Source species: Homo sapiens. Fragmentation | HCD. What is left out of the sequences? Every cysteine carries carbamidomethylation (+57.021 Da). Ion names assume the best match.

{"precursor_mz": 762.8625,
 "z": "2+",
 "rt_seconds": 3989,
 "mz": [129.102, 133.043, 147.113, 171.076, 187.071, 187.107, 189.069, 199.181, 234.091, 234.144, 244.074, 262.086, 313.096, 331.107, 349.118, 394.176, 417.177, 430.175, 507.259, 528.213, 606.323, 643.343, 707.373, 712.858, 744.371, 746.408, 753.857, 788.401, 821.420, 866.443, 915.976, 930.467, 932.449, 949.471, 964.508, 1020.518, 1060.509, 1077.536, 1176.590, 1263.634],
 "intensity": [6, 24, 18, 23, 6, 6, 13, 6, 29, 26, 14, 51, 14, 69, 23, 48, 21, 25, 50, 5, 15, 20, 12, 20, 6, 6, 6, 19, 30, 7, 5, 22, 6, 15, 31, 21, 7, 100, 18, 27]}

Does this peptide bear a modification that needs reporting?
No, nothing to report.

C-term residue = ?
K = lysine.

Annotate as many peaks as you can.
129.102 y(1)-H2O | 133.043 a(1) | 147.113 y(1) | 187.107 internal SV | 234.091 a(2) | 234.144 y(2) | 244.074 b(2)-H2O | 262.086 b(2) | 331.107 b(3)-H2O | 349.118 b(3) | 394.176 y(3) | 430.175 b(4)-H2O | 507.259 y(4) | 606.323 y(5) | 707.373 y(6) | 753.857 precursor-H2O^2 | 821.420 y(7) | 932.449 y(8)-NH3 | 949.471 y(8) | 1020.518 y(9) | 1060.509 y(10)-NH3 | 1077.536 y(10) | 1176.590 y(11) | 1263.634 y(12)

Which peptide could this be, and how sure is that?
CTSVGAQNTVICSK - 99%

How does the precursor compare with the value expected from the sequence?
We calculate m/z 762.8609, so the error is +2.1 ppm.

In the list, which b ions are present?
b2 and b3.

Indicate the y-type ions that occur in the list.
y1, y2, y3, y4, y5, y6, y7, y8, y9, y10, y11 and y12.

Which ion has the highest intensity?
m/z 1077.536 is due to y(10), that is, the last 10 residues (GAQNTVICSK), charge 1+.